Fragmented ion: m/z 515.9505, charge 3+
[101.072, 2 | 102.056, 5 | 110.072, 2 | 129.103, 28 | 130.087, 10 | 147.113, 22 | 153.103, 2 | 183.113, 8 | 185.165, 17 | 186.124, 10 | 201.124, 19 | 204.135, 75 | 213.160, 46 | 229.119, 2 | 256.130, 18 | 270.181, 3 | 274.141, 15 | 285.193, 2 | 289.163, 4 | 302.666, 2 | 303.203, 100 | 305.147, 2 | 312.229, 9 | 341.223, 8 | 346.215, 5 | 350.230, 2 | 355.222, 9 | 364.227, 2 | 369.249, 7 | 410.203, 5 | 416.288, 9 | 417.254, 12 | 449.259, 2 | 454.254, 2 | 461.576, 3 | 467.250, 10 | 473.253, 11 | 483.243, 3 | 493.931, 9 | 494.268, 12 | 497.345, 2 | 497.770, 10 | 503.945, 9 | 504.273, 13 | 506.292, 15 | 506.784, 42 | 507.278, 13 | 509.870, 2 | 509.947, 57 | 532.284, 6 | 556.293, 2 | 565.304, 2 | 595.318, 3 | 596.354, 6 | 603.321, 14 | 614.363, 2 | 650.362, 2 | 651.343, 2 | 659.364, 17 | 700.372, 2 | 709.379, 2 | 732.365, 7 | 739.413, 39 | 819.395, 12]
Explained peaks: 147.113 (y(1) +K); 417.254 (y(3) +NR); 532.284 (y(4) +D); 603.321 (y(5) +A); 732.365 (y(6) +E); 819.395 (y(7) +S); 410.203 (y(7)++); 659.364 (y(11)++); 229.119 (b(2) +EV); 614.363 (b(5) +TRK); 364.227 (b(6)++ +L); 565.304 (b(10)++); 700.372 (b(12)++ +NR); 129.103 (y(1)-H2O); 130.087 (y(1)-NH3); 650.362 (y(11)-H2O++); 596.354 (b(5)-H2O); 355.222 (b(6)-H2O++); 556.293 (b(10)-H2O++); 102.056 (a(1)); 201.124 (a(2)); 509.947 (parent-H2O+++)
Proposed peptide: EVTRKLSEADNRK - secure, 99%
Chemical formula: C63H112N22O23 | Calculated monoisotopic mass: 1544.8271 Da | Error: +1.7 ppm | Protein match: Translocon-associated protein subunit gamma (SSR3, Q9UNL2) | Residues: 99-111 | Observed mass: 1544.830 Da | Residues the ladder does not order: E1-V2, T3-K5, N11-R12

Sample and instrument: The analysed material came from Homo sapiens. Recorded for this sample: method: Q Exactive, LC-MS/MS. Digestion protease: trypsin. MS/MS fragmentation: HCD.